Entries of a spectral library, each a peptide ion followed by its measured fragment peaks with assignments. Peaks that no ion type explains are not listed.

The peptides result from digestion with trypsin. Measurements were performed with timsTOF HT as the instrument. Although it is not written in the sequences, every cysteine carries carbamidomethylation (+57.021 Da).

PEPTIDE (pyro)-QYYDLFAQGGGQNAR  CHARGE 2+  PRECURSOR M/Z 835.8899
360.206;96 (y3)
410.171;107 (a3)
429.719;64 (y9^2)
438.172;65 (b3)
545.285;61 (y5)
553.196;999 (b4)
602.306;96 (y6)
659.321;487 (y7)
666.276;220 (b5)
770.358;123 (y8-NH3)
787.385;128 (y8)
813.347;80 (b6)
858.422;616 (y9)
1005.487;157 (y10)
1006.490;162 (y10 isotope)
1233.600;64 (y12)
Probability correct: 0.99

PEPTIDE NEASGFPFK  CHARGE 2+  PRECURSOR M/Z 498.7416
226.084;44 (b2-H2O)
294.179;27 (y2)
315.129;99 (b3)
391.233;617 (y3)
538.303;129 (y4)
595.325;228 (y5)
682.358;676 (y6)
753.396;999 (y7)
882.435;184 (y8)
Probability correct: 0.99

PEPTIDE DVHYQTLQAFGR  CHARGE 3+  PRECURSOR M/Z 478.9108
301.129;83 (internal HY)
352.163;332 (b3)
362.179;112 (y3-NH3)
379.207;414 (y3)
393.179;125 (internal YQT)
429.188;143 (internal HYQ)
450.245;999 (y4)
515.225;166 (b4)
561.281;577 (y5-NH3)
578.306;899 (y5)
615.288;83 (a5)
643.283;439 (b5)
691.393;118 (y6)
726.318;500 (b6-H2O)
744.330;479 (b6)
857.414;106 (b7)
Probability correct: 0.99